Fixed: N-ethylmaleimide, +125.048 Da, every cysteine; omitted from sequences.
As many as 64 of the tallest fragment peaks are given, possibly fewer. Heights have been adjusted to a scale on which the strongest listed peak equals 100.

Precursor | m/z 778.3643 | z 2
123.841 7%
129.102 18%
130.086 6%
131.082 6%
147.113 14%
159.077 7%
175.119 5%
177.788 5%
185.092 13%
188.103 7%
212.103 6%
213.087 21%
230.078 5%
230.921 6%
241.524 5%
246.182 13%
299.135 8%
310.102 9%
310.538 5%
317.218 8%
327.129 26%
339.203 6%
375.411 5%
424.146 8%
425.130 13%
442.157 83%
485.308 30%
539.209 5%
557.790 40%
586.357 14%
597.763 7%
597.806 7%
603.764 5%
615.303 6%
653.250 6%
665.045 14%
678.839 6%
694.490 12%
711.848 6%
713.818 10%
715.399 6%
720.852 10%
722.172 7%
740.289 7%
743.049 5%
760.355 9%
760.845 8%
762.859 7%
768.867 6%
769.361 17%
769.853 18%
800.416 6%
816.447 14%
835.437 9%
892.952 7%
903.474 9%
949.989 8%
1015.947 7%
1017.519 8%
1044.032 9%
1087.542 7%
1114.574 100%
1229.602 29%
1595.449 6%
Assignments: 147.113 is y1 +K, 246.182 is y2 +V, 317.218 is y3 +A, 485.308 is y5 +PA, 586.357 is y6 +T, 715.399 is y7 +E, 816.447 is y8 +T, 903.474 is y9 +S, 1017.519 is y10 +N, 1114.574 is y11 +P, 557.790 is y11 2+, 1229.602 is y12 +D, 615.303 is y12 2+, 720.852 is y14 2+ +PN, 213.087 is b2 +DP, 327.129 is b3 +N, 442.157 is b4 +D, 539.209 is b5 +P, 653.250 is b6 +N, 740.289 is b7 +S, 129.102 is y1-H2O, 130.086 is y1-NH3, 711.848 is y14-H2O 2+, 310.102 is b3-NH3, 424.146 is b4-H2O, 425.130 is b4-NH3, 185.092 is a2, 299.135 is a3, 769.361 is precursor-H2O 2+, 769.853 is precursor-NH3 2+, 212.103 is PN internal, 230.078 is ND internal, 339.203 is PAAV internal
Sequences that fit:
- DPNDPNSTETPAAVK (99%)
Elemental formula: C64H102N18O27
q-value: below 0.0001
Protein match: Kismet, isoform C (kis, B7Z002)
Location: 1332-1346
Neutral mass: 1554.714 Da

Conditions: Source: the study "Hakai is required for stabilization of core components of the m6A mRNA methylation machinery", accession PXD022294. organism=Drosophila melanogaster. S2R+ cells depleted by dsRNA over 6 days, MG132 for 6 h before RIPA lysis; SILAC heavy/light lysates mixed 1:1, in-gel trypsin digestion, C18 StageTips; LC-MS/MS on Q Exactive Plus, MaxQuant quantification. The sample: strain: S2R+; material: cells; genotype: control knockdown (lacZ dsRNA). For digestion, trypsin was used. Fragmentation was carried out by HCD, with Q Exactive Plus as the instrument.